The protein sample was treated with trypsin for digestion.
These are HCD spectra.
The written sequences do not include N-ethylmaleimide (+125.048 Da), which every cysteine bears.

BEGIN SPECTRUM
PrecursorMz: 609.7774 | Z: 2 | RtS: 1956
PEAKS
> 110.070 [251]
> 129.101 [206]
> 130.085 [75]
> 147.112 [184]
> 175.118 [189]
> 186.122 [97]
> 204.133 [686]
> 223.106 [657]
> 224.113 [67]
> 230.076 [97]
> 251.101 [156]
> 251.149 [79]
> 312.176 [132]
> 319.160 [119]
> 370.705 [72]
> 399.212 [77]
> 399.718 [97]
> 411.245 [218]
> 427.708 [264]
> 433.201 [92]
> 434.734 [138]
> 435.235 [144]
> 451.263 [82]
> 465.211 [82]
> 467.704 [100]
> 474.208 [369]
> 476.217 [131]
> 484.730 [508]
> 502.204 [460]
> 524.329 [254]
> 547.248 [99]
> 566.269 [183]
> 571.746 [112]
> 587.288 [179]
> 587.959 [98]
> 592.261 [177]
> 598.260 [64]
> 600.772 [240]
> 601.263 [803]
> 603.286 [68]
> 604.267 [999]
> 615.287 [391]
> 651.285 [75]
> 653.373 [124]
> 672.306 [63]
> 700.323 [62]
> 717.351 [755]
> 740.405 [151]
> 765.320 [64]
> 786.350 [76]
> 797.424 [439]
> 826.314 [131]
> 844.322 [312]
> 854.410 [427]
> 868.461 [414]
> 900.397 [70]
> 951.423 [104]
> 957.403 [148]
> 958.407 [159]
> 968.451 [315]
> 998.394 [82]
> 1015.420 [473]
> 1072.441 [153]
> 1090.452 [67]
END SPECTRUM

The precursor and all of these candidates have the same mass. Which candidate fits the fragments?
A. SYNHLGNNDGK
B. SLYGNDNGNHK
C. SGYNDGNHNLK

A, peptide SYNHLGNNDGK. In terms of matched b and y ions, the counts are 19 for A, 3 for B and 3 for C.

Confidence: almost certain, 99%
Explained peaks:
| m/z | ion |
|---|---|
| 110.070 | imm. H |
| 129.101 | y1-H2O |
| 130.085 | y1-NH3 |
| 147.112 | y1 |
| 186.122 | y2-H2O |
| 204.133 | y2 |
| 223.106 | a2 |
| 230.076 | int ND |
| 251.101 | b2 |
| 251.149 | int HL |
| 319.160 | y3 |
| 427.708 | y8(2+) |
| 433.201 | y4 |
| 474.208 | a4 |
| 476.217 | y9-NH3(2+) |
| 484.730 | y9(2+) |
| 502.204 | b4 |
| 547.248 | y5 |
| 587.288 | a5 |
| 598.260 | b5-NH3 |
| 600.772 | precursor-H2O(2+) |
| 601.263 | precursor-NH3(2+) |
| 604.267 | y6 |
| 615.287 | b5 |
| 672.306 | b6 |
| 700.323 | y7-NH3 |
| 717.351 | y7 |
| 786.350 | b7 |
| 854.410 | y8 |
| 900.397 | b8 |
| 951.423 | y9-NH3 |
| 968.451 | y9 |
| 998.394 | b9-NH3 |
| 1015.420 | b9 |
| 1072.441 | b10 |